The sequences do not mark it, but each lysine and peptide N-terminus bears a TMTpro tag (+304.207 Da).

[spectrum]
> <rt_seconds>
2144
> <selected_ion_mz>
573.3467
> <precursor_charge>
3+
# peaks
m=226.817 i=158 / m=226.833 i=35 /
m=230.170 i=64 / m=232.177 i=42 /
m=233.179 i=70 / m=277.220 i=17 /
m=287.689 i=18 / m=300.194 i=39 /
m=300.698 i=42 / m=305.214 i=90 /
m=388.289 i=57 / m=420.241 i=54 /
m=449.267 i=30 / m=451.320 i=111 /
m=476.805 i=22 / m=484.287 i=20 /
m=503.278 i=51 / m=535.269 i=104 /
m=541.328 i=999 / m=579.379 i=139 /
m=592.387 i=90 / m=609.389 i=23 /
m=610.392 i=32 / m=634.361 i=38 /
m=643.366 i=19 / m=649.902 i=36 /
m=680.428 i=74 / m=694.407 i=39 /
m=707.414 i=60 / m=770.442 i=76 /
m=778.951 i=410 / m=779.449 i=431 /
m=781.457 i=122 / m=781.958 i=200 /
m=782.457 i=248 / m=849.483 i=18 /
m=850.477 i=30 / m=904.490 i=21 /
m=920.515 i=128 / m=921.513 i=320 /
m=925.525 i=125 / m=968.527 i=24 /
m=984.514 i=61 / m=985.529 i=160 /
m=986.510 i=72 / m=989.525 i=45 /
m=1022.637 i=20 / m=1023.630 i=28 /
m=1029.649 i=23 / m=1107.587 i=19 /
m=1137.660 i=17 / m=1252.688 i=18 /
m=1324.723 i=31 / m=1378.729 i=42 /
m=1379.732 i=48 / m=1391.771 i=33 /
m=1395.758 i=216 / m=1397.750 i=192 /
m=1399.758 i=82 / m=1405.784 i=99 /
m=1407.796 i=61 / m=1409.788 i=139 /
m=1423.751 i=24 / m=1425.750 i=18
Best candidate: DDKATQK
Confidence in the match: very likely
Lower-ranked matches: -
Mods: only the fixed ones
Formula: C56[13C]21H131N13[15N]6O23
Calculated monoisotopic mass: 1717.0192 Da
Intensity explained: 12%
Bonds covered: 6 of 6
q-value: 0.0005
Protein match: UDP-N-acetylmuramate--L-alanine ligase (murC, P61676)
Location: 417-423
Observed mass: 1717.018 Da
Order not shown by the fragments: none
Assignments: 579.379 [y2] | 451.320 [y1] | 535.269 [b2] | 592.387 [y5(2+)] | 305.214 [whole tag] | 680.428 [y3] | 420.241 [b1] | 634.361 [b6(2+)] | 649.902 [y6(2+)] | 484.287 [b3(2+)]

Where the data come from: The sample analysed here came from Bdellovibrio bacteriovorus HD100. Protease for the digest: trypsin. Source instrument: Orbitrap Fusion Lumos.